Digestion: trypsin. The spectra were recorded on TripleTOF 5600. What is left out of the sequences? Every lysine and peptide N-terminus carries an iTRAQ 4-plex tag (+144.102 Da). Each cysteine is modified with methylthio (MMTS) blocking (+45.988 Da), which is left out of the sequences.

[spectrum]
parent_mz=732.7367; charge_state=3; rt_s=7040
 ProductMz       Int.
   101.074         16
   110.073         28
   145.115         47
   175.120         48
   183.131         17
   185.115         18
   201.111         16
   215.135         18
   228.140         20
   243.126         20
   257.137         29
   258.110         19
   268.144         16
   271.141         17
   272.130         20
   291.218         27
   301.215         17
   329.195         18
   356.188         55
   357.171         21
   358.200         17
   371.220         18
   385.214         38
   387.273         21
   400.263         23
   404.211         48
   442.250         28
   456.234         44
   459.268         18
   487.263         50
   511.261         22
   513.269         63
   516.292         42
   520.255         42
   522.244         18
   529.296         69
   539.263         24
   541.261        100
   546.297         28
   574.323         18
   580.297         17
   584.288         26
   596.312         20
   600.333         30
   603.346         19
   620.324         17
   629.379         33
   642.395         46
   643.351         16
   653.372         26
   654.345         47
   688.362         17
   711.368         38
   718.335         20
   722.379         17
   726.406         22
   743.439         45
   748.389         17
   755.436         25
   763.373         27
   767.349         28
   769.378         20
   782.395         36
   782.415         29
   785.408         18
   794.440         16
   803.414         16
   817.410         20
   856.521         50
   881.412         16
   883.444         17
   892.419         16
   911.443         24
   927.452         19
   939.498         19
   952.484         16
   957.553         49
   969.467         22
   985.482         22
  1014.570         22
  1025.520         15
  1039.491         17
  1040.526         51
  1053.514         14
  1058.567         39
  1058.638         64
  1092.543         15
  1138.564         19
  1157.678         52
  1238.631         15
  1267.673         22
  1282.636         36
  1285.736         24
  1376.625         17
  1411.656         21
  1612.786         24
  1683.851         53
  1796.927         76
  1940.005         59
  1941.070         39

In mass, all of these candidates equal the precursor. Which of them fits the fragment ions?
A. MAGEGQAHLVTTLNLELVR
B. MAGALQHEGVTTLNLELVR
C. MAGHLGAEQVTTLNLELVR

C
Matching b and y ions: 12 for A, 11 for B and 20 for C.

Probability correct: 99%
Labelled peaks: 110.07 [imm. H], 175.12 [y1], 271.14 [b4^2], 356.19 [b6^2], 387.27 [y3], 404.21 [b3], 456.23 [b8^2], 511.26 [b9-H2O^2], 513.27 [a4], 520.26 [b9^2], 541.26 [b4], 620.32 [b11^2], 654.35 [b5], 711.37 [b6], 726.41 [y6-NH3], 743.44 [y6], 782.42 [b7], 856.52 [y7], 911.44 [b8], 957.55 [y8], 1039.49 [b9], 1058.64 [y9], 1138.56 [b10], 1157.68 [y10], 1285.74 [y11]